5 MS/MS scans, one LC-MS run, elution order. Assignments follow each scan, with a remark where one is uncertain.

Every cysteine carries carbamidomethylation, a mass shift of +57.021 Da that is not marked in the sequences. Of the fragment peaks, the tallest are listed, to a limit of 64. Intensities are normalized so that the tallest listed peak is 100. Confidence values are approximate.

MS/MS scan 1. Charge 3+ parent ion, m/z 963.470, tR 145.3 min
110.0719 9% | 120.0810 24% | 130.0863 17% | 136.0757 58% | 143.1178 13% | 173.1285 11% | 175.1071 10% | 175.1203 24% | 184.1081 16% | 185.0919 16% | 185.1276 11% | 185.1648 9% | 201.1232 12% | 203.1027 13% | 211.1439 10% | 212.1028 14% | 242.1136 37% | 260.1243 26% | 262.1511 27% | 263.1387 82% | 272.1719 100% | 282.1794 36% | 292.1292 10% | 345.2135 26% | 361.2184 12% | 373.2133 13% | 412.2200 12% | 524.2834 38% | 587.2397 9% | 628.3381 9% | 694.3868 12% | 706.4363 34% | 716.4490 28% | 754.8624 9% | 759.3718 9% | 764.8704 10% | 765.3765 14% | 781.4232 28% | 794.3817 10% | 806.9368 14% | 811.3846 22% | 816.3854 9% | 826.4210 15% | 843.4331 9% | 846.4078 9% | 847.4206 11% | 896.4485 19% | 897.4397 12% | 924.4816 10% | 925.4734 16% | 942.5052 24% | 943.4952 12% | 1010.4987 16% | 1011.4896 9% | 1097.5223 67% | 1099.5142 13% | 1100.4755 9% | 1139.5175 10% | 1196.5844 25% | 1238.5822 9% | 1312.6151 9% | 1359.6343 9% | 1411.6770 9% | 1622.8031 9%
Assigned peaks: 175.1203 -> y1 +R, 262.1511 -> y2 +S, 361.2184 -> y3 +V, 524.2834 -> y4 +Y, 694.3868 -> y6 +GI, 781.4232 -> y7 +S, 896.4485 -> y8 +D, 1010.4987 -> y9 +N, 1097.5223 -> y10 +S, 1196.5844 -> y11 +V, 1359.6343 -> y12 +Y, 1238.5822 -> y23++, 242.1136 -> b3 +GPS, 412.2200 -> b5 +GL, 843.4331 -> b9, 942.5052 -> b10 +V, 826.4210 -> b9-NH3, 924.4816 -> b10-H2O, 925.4734 -> b10-NH3, 120.0810 -> imm F, 136.0757 -> imm Y
Possible peptides:
1. GPSGLGFNIVGGTDQQYVSNDSGIYVSR picked at isotope +1 (prob. 90%)
Protein: Synaptojanin-2-binding protein (SYNJ2BP, P57105)
Residues: 19-46
Protein's organism: Homo sapiens

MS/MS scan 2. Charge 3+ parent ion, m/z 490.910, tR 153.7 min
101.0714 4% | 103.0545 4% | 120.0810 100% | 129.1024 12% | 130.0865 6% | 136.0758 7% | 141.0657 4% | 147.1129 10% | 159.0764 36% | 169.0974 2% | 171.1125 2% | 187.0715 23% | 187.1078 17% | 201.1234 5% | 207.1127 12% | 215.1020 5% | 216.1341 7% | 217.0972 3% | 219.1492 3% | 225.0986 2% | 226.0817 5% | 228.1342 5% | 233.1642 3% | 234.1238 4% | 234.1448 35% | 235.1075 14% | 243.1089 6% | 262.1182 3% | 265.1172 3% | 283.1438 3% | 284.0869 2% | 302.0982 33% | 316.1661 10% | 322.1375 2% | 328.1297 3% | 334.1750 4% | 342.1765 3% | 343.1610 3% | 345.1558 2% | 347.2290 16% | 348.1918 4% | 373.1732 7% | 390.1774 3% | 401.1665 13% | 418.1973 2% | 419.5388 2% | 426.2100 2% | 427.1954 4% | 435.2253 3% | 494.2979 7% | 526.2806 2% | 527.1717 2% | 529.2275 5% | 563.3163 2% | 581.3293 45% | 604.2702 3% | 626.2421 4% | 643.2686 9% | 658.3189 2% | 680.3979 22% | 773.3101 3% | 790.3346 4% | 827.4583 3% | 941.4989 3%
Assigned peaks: 147.1129 -> y1 +K, 234.1448 -> y2 +S, 347.2290 -> y3 +I, 494.2979 -> y4 +F, 581.3293 -> y5 +S, 680.3979 -> y6 +V, 827.4583 -> y7 +F, 187.0715 -> b2 +DA, 302.0982 -> b3 +D, 401.1665 -> b4 +V, 529.2275 -> b5 +Q, 643.2686 -> b6 +N, 790.3346 -> b7 +F, 129.1024 -> y1-H2O, 130.0865 -> y1-NH3, 216.1341 -> y2-H2O, 563.3163 -> y5-H2O, 526.2806 -> y9-H2O++, 284.0869 -> b3-H2O, 626.2421 -> b6-NH3, 773.3101 -> b7-NH3, 159.0764 -> a2, 373.1732 -> a4, 169.0974 -> internal VS-H2O, 187.1078 -> internal VS, 201.1234 -> internal IS, 207.1127 -> internal SF-CO, 215.1020 -> internal DV, 217.0972 -> internal SF-H2O, 228.1342 -> internal VQ, 234.1238 -> internal NF-CO, 235.1075 -> internal SF, 243.1089 -> internal QN, 262.1182 -> internal NF, 316.1661 -> internal FVS-H2O, 334.1750 -> internal FVS, 342.1765 -> internal VQN, 343.1610 -> internal DVQ, 348.1918 -> internal SFI, 390.1774 -> internal QNF, 435.2253 -> internal SFIS, 101.0714 -> imm Q, 120.0810 -> imm F
Possible peptides:
1. DADVQNFVSFISK picked at isotope +1 (prob. 90%)
Protein: Enoyl-CoA delta isomerase 1, mitochondrial (ECI1, P42126)
Residues: 271-283
Protein's organism: Homo sapiens

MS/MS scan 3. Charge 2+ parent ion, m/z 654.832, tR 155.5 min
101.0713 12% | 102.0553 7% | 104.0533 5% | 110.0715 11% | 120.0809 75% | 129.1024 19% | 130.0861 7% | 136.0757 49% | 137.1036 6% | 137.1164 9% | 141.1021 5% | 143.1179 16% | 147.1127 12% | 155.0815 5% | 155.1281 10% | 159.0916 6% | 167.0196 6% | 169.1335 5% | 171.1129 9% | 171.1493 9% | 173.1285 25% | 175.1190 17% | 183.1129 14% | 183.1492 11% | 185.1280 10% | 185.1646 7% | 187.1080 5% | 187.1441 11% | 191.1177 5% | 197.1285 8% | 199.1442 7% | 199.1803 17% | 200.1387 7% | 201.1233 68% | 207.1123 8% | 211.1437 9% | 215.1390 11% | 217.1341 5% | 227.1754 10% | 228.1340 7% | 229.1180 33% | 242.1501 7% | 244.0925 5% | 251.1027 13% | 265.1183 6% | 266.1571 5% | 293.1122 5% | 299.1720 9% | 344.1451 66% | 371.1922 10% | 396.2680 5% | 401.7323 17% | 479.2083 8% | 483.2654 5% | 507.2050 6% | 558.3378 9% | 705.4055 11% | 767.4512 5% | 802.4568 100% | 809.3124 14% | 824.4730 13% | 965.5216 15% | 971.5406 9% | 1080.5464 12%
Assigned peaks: 175.1190 -> y1 +R, 558.3378 -> y5, 705.4055 -> y6 +F, 802.4568 -> y7 +P, 401.7323 -> y7++, 965.5216 -> y8 +Y, 483.2654 -> y8++, 1080.5464 -> y9 +D, 229.1180 -> b2 +N(+0.98)L, 344.1451 -> b3 +D, 507.2050 -> b4 +Y, 201.1233 -> a2, 120.0809 -> imm F, 136.0757 -> imm Y
Possible peptides:
1. N(+0.98)LDYPFGNVLR (prob. 99%)
Protein: N-acylethanolamine-hydrolyzing acid amidase (NAAA, Q02083)
Residues: 143-153
Protein's organism: Homo sapiens

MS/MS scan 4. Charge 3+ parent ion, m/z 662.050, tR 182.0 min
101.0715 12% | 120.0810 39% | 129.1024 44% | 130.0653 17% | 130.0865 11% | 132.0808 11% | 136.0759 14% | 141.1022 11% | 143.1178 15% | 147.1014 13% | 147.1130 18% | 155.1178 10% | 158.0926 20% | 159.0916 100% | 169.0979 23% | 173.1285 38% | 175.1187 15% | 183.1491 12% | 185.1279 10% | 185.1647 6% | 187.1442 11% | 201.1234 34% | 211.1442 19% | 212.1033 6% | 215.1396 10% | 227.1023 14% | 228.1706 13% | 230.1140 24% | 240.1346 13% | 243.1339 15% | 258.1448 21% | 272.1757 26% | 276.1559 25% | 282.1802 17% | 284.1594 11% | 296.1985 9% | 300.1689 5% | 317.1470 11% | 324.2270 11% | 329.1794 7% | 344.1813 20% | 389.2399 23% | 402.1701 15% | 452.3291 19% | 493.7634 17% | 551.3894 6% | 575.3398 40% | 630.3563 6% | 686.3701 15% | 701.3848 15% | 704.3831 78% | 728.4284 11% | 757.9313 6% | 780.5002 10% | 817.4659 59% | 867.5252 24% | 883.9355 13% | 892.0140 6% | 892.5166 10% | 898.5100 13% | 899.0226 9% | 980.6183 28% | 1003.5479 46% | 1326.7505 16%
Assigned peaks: 147.1130 -> y1 +K, 276.1559 -> y2 +E, 389.2399 -> y3 +I, 575.3398 -> y5 +SV, 704.3831 -> y6 +E, 817.4659 -> y7 +I, 1003.5479 -> y8 +W, 892.0140 -> y15++, 201.1234 -> b2 +LS, 867.5252 -> b8, 980.6183 -> b9 +I, 129.1024 -> y1-H2O, 130.0865 -> y1-NH3, 258.1448 -> y2-H2O, 686.3701 -> y6-H2O, 344.1813 -> y6-NH3++, 493.7634 -> y8-NH3++, 284.1594 -> b3-H2O, 173.1285 -> a2, 183.1491 -> internal PL-CO, 211.1442 -> internal PL, 212.1033 -> internal TQ-H2O, 215.1396 -> internal IE-CO, 228.1706 -> internal VK, 230.1140 -> internal TQ, 243.1339 -> internal IE, 272.1757 -> internal IW-CO, 300.1689 -> internal IW, 317.1470 -> internal STQ, 324.2270 -> internal PLI, 329.1794 -> internal TQV, 101.0715 -> imm Q, 159.0916 -> imm W, 892.5166 -> y15++ isotope
Possible peptides:
1. LSTQVKPLIWIESVIEK picked at isotope +1 (prob. 85%)
Protein: AP-1 complex subunit mu-2 (AP1M2, Q9Y6Q5)
Residues: 269-285
Protein's organism: Homo sapiens

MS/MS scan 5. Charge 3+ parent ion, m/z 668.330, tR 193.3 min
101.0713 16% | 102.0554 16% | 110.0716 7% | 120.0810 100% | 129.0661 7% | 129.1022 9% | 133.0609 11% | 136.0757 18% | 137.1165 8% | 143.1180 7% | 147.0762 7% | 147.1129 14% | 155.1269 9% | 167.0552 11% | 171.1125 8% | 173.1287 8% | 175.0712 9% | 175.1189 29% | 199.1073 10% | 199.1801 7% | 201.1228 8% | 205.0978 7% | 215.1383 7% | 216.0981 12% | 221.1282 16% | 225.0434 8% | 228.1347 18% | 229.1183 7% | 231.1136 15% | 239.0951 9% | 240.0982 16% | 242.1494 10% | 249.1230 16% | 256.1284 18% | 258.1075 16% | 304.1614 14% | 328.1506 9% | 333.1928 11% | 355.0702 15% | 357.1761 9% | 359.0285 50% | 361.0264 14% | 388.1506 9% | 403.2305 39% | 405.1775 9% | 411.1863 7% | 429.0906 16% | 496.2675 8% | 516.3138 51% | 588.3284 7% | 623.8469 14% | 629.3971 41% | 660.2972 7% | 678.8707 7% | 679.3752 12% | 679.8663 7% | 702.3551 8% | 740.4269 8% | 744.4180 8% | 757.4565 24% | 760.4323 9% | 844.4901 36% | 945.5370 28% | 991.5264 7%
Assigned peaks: 175.1189 -> y1 +R, 304.1614 -> y2 +E, 403.2305 -> y3 +V, 516.3138 -> y4 +I, 629.3971 -> y5 +L, 757.4565 -> y6 +Q, 844.4901 -> y7 +S, 945.5370 -> y8 +T, 175.0712 -> b2 +SS, 740.4269 -> y6-NH3, 588.3284 -> y10-H2O++, 256.1284 -> b3-H2O, 660.2972 -> b6-H2O, 147.0762 -> a2, 201.1228 -> internal VE-CO, 216.0981 -> internal SQ, 221.1282 -> internal TF-CO, 228.1347 -> internal VQ, 229.1183 -> internal VE, 231.1136 -> internal TF-H2O, 240.0982 -> internal QE-H2O, 242.1494 -> internal QL, 249.1230 -> internal TF, 258.1075 -> internal QE, 357.1761 -> internal VQE, 405.1775 -> internal QEF, 101.0713 -> imm Q, 102.0554 -> imm E, 120.0810 -> imm F
Possible peptides:
1. SSVQEFMTFTSQLIVER picked at isotope +1 (prob. 50%)
2. SSVQ(+0.98)EFMTFTSQLIVER (prob. 40%)
Protein: Synaptobrevin homolog YKT6 (YKT6, O15498)
Residues: 34-50
Protein's organism: Homo sapiens

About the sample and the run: Species: Homo sapiens. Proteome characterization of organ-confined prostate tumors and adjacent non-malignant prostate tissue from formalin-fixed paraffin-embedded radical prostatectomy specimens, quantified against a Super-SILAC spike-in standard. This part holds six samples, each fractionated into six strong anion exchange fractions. Conditions of this sample: material: prostate tissue, FFPE radical prostatectomy; method: Super-SILAC spike-in standard, Q Exactive; extract: whole cell protein extract, FASP digest, SAX fractionation. Peptides were produced with trypsin as the protease. Precursors were fragmented using HCD.